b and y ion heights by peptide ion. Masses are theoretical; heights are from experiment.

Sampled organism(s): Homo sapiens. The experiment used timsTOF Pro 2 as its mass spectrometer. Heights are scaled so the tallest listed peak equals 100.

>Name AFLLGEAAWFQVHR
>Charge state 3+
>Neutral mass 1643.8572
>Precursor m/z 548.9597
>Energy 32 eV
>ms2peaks
332.197, 53 <b3>
411.246, 66 <y3>
436.730, 58 <y6++>
472.248, 91 <y7++>
507.767, 45 <y8++>
539.305, 68 <y4>
572.288, 42 <y9++>
600.799, 76 <y10++>
631.345, 52 <b6>
657.341, 55 <y11++>
686.373, 100 <y5>
713.883, 62 <y12++>
872.453, 70 <y6>
943.490, 87 <y7>
1014.527, 24 <y8>
1143.569, 41 <y9>
1200.591, 12 <y10>
1234.625, 5 <b11>

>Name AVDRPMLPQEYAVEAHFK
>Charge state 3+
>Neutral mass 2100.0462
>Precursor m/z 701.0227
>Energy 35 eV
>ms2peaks
431.240, 18 <y3>
442.241, 35 <b4>
502.277, 20 <y4>
539.294, 15 <b5>
569.290, 46 <b10++>
631.320, 26 <y5>
650.821, 29 <b11++>
659.825, 88 <y11++>
670.334, 47 <b6>
686.340, 33 <b12++>
716.367, 19 <y12++>
730.388, 30 <y6>
783.418, 100 <b7>
801.425, 52 <y7>
880.471, 33 <b8>
908.464, 44 <y15++>
964.489, 28 <y8>
965.978, 22 <y16++>
1008.530, 31 <b9>
1093.531, 34 <y9>
1137.572, 24 <b10>
1221.590, 11 <y10>
1318.643, 11 <y11>

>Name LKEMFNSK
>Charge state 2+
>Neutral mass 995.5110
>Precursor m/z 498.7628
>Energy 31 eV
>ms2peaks
495.256, 63 <y4>
626.297, 15 <y5>
755.339, 100 <y6>
850.413, 46 <b7>
883.434, 55 <y7>

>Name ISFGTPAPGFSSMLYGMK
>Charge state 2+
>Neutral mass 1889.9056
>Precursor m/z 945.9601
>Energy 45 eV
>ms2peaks
335.175, 76 <y3>
348.192, 56 <b3>
405.213, 35 <b4>
498.238, 68 <y4>
506.261, 76 <b5>
611.322, 76 <y5>
674.351, 100 <b7>
742.363, 86 <y6>
771.404, 87 <b8>
828.425, 31 <b9>
829.395, 55 <y7>
916.427, 35 <y8>
975.493, 45 <b10>
1063.495, 48 <y9>
1120.517, 34 <y10>
1217.569, 64 <y11>
1288.606, 20 <y12>
1385.659, 69 <y13>
1486.707, 18 <y14>

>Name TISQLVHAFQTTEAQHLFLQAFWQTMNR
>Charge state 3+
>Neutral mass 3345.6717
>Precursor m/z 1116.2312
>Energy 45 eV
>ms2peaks
430.230, 66 <b4>
521.250, 36 <y4>
642.382, 36 <b6>
764.394, 42 <b14++>
779.441, 38 <b7>
835.388, 56 <y6>
846.427, 80 <y13++>
896.952, 53 <b16++>
910.457, 55 <y14++>
953.495, 74 <b17++>
982.456, 51 <y7>
997.547, 16 <b9>
1053.493, 48 <y8>
1061.020, 55 <y17++>
1083.571, 100 <b19++>
1111.544, 51 <y18++>
1147.600, 51 <b20++>
1175.573, 18 <y19++>
1183.119, 38 <b21++>
1249.108, 72 <y20++>
1294.636, 33 <y10>
1353.156, 33 <y22++>
1441.704, 46 <y11>

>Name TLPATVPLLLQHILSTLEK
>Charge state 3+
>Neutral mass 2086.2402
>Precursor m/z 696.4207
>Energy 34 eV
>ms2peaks
752.958, 100 <y13++>
853.017, 71 <y15++>
937.062, 64 <y17++>
1068.605, 36 <y9>
1181.689, 38 <y10>
1294.773, 43 <y11>

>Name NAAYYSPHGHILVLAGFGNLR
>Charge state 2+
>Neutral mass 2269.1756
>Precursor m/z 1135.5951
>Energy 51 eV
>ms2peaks
257.124, 77 <b3>
420.188, 100 <b4>
459.267, 61 <y4>
663.357, 48 <y6>
670.283, 66 <b6>
734.394, 82 <y7>
946.547, 66 <y9>
1059.631, 77 <y10>
1423.712, 10 <b13>

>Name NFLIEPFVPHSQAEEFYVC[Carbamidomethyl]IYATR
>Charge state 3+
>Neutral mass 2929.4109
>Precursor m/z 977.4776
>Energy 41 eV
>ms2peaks
262.119, 62 <b2>
347.204, 79 <y3>
375.203, 69 <b3>
488.287, 39 <b4>
510.267, 52 <y4>
617.329, 62 <b5>
623.351, 7 <y5>
705.364, 73 <b12++>
783.382, 47 <y6>
869.925, 54 <b15++>
882.450, 72 <y7>
960.519, 37 <b8>
985.957, 66 <y16++>
1035.491, 49 <y17++>
1045.514, 32 <y8>
1157.552, 100 <y19++>
1192.582, 20 <y9>
1194.631, 26 <b10>
1211.083, 63 <b20++>
1222.073, 62 <y20++>
1278.615, 46 <y21++>
1335.157, 35 <y22++>
1378.657, 35 <b23++>

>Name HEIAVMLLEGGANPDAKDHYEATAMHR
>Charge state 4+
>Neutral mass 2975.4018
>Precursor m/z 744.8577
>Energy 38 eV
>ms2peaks
397.715, 64 <b7++>
451.230, 57 <b4>
550.298, 80 <b5>
558.256, 67 <y9++>
681.339, 61 <b6>
794.423, 100 <b7>
815.383, 65 <y7>
821.376, 87 <y14++>
878.397, 69 <y15++>
907.507, 58 <b8>
942.426, 45 <y17++>
970.937, 7 <y18++>
978.446, 49 <y8>
1035.458, 77 <y19++>
1036.550, 34 <b9>
1092.000, 64 <y20++>
1150.593, 26 <b11>
1230.532, 23 <y10>

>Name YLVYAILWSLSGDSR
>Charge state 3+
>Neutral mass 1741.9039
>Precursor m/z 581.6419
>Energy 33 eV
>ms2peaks
262.151, 57 <y2>
376.223, 10 <b3>
434.199, 15 <y4>
521.231, 80 <y5>
539.286, 32 <b4>
610.324, 48 <b5>
634.315, 65 <y6>
721.348, 100 <y7>
723.408, 90 <b6>
836.492, 29 <b7>
907.427, 37 <y8>
1020.511, 29 <y9>